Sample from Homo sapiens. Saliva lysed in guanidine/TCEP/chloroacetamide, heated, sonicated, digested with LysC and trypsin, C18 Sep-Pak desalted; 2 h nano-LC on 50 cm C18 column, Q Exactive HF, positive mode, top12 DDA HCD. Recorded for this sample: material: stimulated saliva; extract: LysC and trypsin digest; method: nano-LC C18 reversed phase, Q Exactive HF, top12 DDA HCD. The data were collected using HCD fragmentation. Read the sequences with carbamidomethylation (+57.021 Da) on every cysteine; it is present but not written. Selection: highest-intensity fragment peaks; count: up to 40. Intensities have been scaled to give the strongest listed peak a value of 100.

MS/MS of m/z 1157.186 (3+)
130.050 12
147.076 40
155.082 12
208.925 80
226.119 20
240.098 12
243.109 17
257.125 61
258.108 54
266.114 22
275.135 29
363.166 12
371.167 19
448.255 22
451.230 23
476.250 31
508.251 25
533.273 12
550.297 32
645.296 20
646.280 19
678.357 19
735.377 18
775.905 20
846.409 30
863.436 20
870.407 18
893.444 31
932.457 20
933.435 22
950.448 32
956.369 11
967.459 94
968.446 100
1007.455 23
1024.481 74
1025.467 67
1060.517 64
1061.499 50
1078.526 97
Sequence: QGPPLGGQQSQPSAGDGNQDDGPQQGPPQQGGQQQ picked at isotope +1, moderate
Peaks accounted for: 1078.53: b11 | 967.46: y9 | 1024.48: y10 | 1060.52: b11-18 | 257.13: y2-18 | 258.11: y2-17 | 1061.50: b11-17 | 147.08: y1 | 550.30: b6 | 476.25: b5-17 | 846.41: b9-17 | 275.14: y2 | 508.25: int(PQQGP) | 451.23: int(PPQQ) | 1007.46: y10-17 | 266.11: b3-17 | 933.44: b10-17 | 932.46: b10-18 | 226.12: int(QP) | 863.44: b9 | 645.30: y6 | 371.17: int(GGQQ) | 735.38: b8 | 870.41: y8 | 243.11: int(NQ) | 155.08: int(GP) | 130.05: y1-17 | 363.17: b4-17 | 533.27: b6-17